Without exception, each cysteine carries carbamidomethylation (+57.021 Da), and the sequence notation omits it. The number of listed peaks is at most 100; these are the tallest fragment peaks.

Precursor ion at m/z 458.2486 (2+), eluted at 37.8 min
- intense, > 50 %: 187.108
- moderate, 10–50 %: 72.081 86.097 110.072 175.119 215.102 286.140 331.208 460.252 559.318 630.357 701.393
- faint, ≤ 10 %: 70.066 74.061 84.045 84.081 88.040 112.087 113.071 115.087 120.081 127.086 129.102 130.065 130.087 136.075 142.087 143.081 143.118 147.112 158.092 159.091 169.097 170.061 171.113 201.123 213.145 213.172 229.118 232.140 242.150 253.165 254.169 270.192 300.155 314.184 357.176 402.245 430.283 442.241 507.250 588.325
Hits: {"DVAVAEVGR": "about even, 55%", "DVAAVEVGR": "about even, 40%"}
Observed mass: 914.483 Da
Identified fragments under the best match:
- imm(V), 72.081
- imm(E-18), 84.045
- a1, 88.040
- imm(R-17), 112.087
- internal VA-28, 143.118
- y1-17, 158.092
- internal VA, 171.113
- y1, 175.119
- a2, 187.108
- internal EV-28, 201.123
- b2, 215.102
- internal EV, 229.118
- y2, 232.140
- internal AVA, 242.150
- b3, 286.140
- internal VAE, 300.155
- y3-17, 314.184
- y3, 331.208
- internal AEVG, 357.176
- y4-18, 442.241
- y4, 460.252
- y6, 630.357
- y7, 701.393

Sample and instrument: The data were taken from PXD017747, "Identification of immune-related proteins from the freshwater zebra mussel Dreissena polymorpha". Sample species: Dreissena polymorpha. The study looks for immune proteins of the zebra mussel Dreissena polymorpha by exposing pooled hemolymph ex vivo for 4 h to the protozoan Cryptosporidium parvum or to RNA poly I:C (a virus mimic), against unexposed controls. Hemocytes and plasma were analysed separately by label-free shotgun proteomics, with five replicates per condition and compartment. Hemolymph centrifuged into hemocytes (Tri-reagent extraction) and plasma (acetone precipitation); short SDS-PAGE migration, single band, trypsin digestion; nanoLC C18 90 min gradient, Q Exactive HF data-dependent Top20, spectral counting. The peptides result from digestion with trypsin. The experiment used Q Exactive HF as its mass spectrometer.